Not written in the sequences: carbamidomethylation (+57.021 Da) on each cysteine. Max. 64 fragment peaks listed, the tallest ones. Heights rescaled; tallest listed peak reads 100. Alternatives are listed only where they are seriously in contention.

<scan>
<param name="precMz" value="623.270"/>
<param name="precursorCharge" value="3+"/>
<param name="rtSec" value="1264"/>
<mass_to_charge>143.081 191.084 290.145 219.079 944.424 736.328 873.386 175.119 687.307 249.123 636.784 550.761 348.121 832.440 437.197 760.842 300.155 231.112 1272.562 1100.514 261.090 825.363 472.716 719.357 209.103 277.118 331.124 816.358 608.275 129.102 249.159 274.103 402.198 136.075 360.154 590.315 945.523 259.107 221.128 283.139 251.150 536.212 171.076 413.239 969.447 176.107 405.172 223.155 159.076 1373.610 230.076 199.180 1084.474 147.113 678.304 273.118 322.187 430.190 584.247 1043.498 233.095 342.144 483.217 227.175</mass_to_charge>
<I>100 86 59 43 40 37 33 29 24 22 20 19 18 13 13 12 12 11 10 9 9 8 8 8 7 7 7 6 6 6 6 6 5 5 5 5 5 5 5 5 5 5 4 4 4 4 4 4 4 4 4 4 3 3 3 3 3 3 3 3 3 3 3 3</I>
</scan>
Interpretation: SMEFTGDGVAHLSMDDR (very strong)
Mods: none
Elemental formula: C76H118N22O29S2
Calculated mass: 1866.7876 Da
Matched intensity: 74%
Bonds covered: 14 of 16
Protein: 3-isopropylmalate dehydratase large subunit (leuC, A3DHI4)
Protein positions: 195-211
Neutral mass: 1866.788 Da
Residues whose order the peaks leave open: S1-M2, L12-S13
Annotated peaks:
int TG 159.076
y_1 175.119
a_2 191.084
int AH 209.103
b_2 219.079
int FT-28 221.128
int HL-28 223.155
int GDG 230.076
int FT-18 231.112
int ME-28 233.095
int FT 249.123
int HL 251.150
int EF-18 259.107
int ME 261.090
y_2-17 273.118
int TGD 274.103
int EF 277.118
y_2 290.145
int AHL 322.187
int TGDG 331.124
b_3 348.121
y_6-17^2 360.154
y_3 405.172
y_7^2 437.197
y_8^2 472.716
y_4 536.212
y_10^2 550.761
y_11^2 608.275
y_12^2 636.784
y_13-18^2 678.304
y_13^2 687.307
y_6 736.328
y_14^2 760.842
y_15-18^2 816.358
y_15^2 825.363
y_7 873.386
y_8 944.424
y_9 1043.498
y_10 1100.514
y_12 1272.562
y_13 1373.610

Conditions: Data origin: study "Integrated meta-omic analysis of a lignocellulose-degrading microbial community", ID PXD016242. A cellulose-degrading, methane-producing microbial consortium (SEM1b) enriched from a biogas reactor was grown on spruce cellulose and sampled over its life cycle at eight time points in triplicate flasks. Metaproteomics, with metatranscriptomics and metabolomics, was used to estimate absolute protein and RNA levels and protein-to-RNA ratios per population over time. Protease for the digest: trypsin. The instrument was Q Exactive, and the fragmentation method was HCD.